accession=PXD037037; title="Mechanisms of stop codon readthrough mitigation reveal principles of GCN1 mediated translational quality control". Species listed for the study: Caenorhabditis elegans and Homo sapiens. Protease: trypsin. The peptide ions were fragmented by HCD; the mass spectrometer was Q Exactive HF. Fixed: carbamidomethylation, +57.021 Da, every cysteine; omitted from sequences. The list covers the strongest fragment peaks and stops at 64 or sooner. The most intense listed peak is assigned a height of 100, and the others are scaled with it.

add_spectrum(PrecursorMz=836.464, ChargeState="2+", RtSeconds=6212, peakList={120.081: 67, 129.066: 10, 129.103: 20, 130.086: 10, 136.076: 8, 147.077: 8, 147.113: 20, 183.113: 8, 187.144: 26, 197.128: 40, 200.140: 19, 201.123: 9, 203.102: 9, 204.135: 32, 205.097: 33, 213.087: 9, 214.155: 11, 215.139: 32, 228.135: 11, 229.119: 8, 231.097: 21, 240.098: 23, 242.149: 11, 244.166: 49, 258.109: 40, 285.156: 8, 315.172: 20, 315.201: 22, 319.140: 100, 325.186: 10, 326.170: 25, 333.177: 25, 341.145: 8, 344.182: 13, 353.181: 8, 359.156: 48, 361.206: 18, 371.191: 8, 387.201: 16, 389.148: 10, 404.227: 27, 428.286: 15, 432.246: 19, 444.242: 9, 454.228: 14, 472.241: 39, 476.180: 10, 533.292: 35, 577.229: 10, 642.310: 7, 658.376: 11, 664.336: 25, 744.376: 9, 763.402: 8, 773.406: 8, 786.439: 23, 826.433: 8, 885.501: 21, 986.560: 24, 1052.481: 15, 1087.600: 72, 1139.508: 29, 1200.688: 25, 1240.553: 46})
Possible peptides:
1. ITEQITTVQTELAPK, 99%
Molecular formula: C73H126N18O26
Theoretical neutral mass: 1670.9091 Da
Bonds covered: 12 of 14
Protein match: Paralyzed arrest at two-fold protein 6 (pat-6, O16785)
Protein positions: 234-248
Assignments:
y(10) 1087.600
y(2) 244.166
int TEQ 359.156
b(2)-H2O 197.128
b(4) 472.241
b(2) 215.139
a(2) 187.144
b(3)-H2O 326.170
y(11) 1200.688
y(9) 986.560
y(7) 786.439
y(3) 315.201
y(8) 885.501
y(1)-H2O 129.103
y(1) 147.113
y(4) 428.286
b(4)-H2O 454.228
b(3) 344.182
y(6) 658.376
y(1)-NH3 130.086
a(4) 444.242
int EQI 371.191
int EQI-H2O 353.181
int TEQ-H2O 341.145